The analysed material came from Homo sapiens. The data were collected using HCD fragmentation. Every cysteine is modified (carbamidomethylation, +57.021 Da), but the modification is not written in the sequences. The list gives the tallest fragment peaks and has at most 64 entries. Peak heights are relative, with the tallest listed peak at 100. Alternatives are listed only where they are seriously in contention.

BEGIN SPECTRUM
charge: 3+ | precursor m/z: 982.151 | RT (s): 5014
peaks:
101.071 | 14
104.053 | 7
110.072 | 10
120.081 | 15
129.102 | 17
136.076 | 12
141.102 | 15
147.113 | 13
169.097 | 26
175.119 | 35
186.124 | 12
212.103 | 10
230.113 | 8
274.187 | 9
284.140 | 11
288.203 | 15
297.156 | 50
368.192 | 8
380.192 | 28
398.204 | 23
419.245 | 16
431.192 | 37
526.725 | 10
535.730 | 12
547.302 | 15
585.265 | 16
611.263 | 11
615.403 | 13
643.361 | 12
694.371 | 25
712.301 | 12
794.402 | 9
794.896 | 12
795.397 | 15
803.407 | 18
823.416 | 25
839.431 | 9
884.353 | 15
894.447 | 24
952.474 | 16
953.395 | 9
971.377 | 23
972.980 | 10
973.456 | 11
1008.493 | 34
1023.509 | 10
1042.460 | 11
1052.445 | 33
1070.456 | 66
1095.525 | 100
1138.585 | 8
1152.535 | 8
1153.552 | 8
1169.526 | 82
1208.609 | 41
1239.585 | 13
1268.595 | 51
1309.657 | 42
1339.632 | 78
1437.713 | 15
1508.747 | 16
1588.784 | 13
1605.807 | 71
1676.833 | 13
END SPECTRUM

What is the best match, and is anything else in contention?
DAMGVHTGDSVVVAPAQTLSNAEFQMLR
Confidence: 0.99
Alternatives: nothing close

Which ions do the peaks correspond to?
y1 +R = 175.119, y2 +L = 288.203, y3 +M = 419.245, y4 +Q = 547.302, y5 +F = 694.371, y6 +E = 823.416, y7 +A = 894.447, y8 +N = 1008.493, y9 +S = 1095.525, y10 +L = 1208.609, y11 +T = 1309.657, y12 +Q = 1437.713, y13 +A = 1508.747, y14 +P = 1605.807, y14^2+ = 803.407, y15 +A = 1676.833, b6 = 611.263, b7 +T = 712.301, b9 +GD = 884.353, b11 +SV = 1070.456, b11^2+ = 535.730, b12 +V = 1169.526, b12^2+ = 585.265, b13 +V = 1268.595, b14 +A = 1339.632, y14-NH3 = 1588.784, y14-H2O^2+ = 794.402, y14-NH3^2+ = 794.896, b11-H2O = 1052.445, b11-H2O^2+ = 526.725, a11 = 1042.460, int AP-CO = 141.102, int AP = 169.097, int QT-H2O = 212.103, int QT = 230.113, int PAQ = 297.156, int APAQ = 368.192, int PAQT = 398.204, immonium Q = 101.071, immonium M = 104.053, immonium H = 110.072, immonium F = 120.081, y14-NH3^2+ 13C = 795.397